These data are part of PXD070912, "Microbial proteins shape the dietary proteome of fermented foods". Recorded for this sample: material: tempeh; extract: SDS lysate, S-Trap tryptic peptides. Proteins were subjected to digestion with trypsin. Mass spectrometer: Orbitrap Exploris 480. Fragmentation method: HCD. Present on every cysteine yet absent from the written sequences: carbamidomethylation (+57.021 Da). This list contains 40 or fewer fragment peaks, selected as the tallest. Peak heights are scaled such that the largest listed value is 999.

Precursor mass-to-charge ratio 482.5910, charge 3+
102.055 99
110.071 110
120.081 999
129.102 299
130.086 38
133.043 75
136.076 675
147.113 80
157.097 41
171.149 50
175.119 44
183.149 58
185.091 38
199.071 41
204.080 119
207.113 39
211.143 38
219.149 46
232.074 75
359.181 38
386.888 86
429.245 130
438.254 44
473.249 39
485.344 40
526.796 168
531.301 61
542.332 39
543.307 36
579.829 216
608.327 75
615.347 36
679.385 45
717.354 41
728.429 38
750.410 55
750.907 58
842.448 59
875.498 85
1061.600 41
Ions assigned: 147.113 [y1 +K], 485.344 [y4 +PIK], 728.429 [y6 +EN], 875.498 [y7 +F], 438.254 [y7(2+)], 1061.600 [y9 +SV], 531.301 [y9(2+)], 579.829 [y10(2+) +P], 386.888 [y10(3+)], 615.347 [y11(2+) +A], 129.102 [y1-H2O], 130.086 [y1-NH3], 429.245 [y7-H2O(2+)], 199.071 [b2-H2O], 102.055 [a1], 157.097 [int. PS-CO], 183.149 [int. PI-CO], 185.091 [int. PS], 211.143 [int. PI], 120.081 [imm F]
Top hit: ESAPSVFENPIKK
Match confidence: 99%
Modified residues: none; Elemental formula: C65H104N16O21; Error: -3.5 ppm; Explained intensity: 57%; Backbone bonds with an ion: 7 of 12; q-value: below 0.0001; Neutral mass: 1444.751 Da; Order taken from the database: E1-S2, S5-V6, E8-N9, P10-K12